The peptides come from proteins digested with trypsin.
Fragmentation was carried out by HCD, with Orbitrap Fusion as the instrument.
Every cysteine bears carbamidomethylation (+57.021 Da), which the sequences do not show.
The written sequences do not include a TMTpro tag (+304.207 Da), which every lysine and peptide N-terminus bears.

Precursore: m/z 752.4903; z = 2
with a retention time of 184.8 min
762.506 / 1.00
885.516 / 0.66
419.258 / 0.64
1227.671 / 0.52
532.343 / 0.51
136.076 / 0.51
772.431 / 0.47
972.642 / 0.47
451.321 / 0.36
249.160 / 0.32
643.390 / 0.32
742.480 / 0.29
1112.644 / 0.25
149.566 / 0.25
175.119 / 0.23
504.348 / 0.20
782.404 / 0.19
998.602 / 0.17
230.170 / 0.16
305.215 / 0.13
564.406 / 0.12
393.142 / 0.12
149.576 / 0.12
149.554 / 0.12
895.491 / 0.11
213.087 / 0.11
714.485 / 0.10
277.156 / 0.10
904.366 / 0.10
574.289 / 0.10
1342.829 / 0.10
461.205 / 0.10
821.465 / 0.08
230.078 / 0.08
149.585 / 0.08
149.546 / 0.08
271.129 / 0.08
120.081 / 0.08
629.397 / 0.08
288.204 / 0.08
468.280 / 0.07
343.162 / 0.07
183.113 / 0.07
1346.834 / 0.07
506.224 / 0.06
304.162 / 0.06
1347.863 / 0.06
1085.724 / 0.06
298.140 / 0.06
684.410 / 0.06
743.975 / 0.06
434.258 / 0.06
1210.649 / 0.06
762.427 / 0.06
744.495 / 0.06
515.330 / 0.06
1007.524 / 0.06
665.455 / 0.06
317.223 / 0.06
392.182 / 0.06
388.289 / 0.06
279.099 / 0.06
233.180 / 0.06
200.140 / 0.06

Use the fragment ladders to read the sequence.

A neutral mass of 1502.966 Da follows from the precursor at m/z 752.4903 with charge 2+.

y series, C-terminal residue first, counted from water plus a proton (19.018):
y1 451.321: +432.303 = K(+304.21)
y2 564.406: +113.085 = L/I
y3 665.455: +101.049 = T
y4 762.506: +97.051 = P
y6 972.642: +210.136 = a gap that fits L/I + P (order open)
y7 1085.724: +113.082 = L/I
The gap from the last y ion to the whole peptide (MH+) is 418.25, which corresponds to N with the terminal +304.21

From a start of one proton (1.007), the b ions read from the N-terminal end:
b1 419.258: +418.251 = N with the terminal +304.21
b2 532.343: +113.085 = L/I
b3 629.397: +97.054 = P
b4 742.480: +113.083 = L/I

Record: peptide NIPIPTLK, matched; mass 1502.968 Da, calculated. The masses do not tell L from I, so that choice is not read from the ladders.

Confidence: 0.99
Assigned peaks:
- 451.321: y1+
- 564.406: y2+
- 665.455: y3+
- 762.506: y4+
- 972.642: y6+
- 1085.724: y7+
- 419.258: b1+
- 532.343: b2+
- 629.397: b3+
- 742.480: b4+
- 744.495: y4-H2O+
- 504.348: a2+
- 714.485: a4+
- 743.975: precursor-NH3++
- 305.215: tag ion